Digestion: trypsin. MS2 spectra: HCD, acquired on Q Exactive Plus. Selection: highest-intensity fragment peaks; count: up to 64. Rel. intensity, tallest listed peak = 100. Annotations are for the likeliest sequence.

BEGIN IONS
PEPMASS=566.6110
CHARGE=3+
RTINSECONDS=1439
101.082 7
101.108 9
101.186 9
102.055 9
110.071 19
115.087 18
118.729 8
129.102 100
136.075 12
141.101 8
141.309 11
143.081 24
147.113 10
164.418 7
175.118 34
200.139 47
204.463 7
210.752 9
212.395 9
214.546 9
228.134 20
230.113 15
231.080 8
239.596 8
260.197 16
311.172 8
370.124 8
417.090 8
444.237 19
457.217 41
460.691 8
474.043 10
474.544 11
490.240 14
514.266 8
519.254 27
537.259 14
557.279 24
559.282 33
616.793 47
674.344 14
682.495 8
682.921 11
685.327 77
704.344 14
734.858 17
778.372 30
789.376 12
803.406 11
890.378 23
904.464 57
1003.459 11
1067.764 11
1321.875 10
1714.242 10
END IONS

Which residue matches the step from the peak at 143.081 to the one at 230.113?
The residue mass of serine (S) is 87.032, which matches the gap of 87.032.

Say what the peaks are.
175.118 y1 +R, 444.237 y7²⁺, 559.282 y9²⁺ +TE, 616.793 y10²⁺ +D, 685.327 y11²⁺ +H, 734.858 y12²⁺ +V, 490.240 y12³⁺, 778.372 y13²⁺ +S, 519.254 y13³⁺, 143.081 b2 +AA, 230.113 b3 +S, 311.172 b4-H2O, 115.087 a2, 102.055 imm. E, 110.071 imm. H

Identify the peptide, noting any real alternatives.
AASVHDTEERENLAR
Probability: 0.99